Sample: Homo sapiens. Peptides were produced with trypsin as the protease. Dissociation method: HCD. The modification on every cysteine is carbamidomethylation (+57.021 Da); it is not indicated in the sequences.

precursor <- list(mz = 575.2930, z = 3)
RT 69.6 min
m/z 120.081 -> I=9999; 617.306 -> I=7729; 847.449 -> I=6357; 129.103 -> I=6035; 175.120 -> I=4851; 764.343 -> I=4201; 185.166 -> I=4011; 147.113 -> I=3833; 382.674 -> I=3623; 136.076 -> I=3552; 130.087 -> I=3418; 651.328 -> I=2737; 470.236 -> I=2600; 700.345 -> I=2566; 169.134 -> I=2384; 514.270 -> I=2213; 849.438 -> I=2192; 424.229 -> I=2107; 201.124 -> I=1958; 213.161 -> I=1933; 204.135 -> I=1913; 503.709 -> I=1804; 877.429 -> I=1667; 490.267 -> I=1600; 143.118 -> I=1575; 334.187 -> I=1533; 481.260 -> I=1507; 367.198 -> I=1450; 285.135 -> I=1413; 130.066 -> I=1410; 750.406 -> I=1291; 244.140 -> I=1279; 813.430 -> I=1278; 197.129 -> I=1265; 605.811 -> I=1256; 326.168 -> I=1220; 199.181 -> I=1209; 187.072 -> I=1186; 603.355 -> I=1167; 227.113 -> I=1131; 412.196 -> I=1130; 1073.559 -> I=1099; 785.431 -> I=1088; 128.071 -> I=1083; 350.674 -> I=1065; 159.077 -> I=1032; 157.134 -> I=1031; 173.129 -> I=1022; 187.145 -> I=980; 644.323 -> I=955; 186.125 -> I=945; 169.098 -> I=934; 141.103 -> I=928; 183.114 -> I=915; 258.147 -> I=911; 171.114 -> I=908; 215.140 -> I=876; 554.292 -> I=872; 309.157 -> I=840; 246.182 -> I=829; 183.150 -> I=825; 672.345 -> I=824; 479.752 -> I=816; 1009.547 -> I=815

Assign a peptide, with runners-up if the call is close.
* SRPEFM(+15.99)LPVHFYGK (prob. 99%)

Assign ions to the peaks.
{"immonium F": 120.081, "b5+": 617.306, "y7+": 847.449, "y1-H2O+": 129.103, "b6+": 764.343, "y1+": 147.113, "b6++": 382.674, "immonium Y": 136.076, "y1-NH3+": 130.087, "y5+": 651.328, "b4+": 470.236, "b6-CH4SO+": 700.345, "int(PV-CO)": 169.134, "y4+": 514.270, "a7+": 849.438, "y7++": 424.229, "y2+": 204.135, "b7+": 877.429, "int(PVH)": 334.187, "int(PVHF)": 481.260, "y3+": 367.198, "int(HF)": 285.135, "y6+": 750.406, "b2+": 244.140, "b7-CH4SO+": 813.430, "int(PV)": 197.129, "b10++": 605.811, "y5++": 326.168, "b2-NH3+": 227.113, "b9+": 1073.559, "int(PVHFY)": 644.323, "y2-H2O+": 186.125, "y9++": 554.292, "b5++": 309.157, "b9-CH4SO+": 1009.547}

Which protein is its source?
Glycogen phosphorylase, liver form (PYGL, P06737), residues 193 to 206.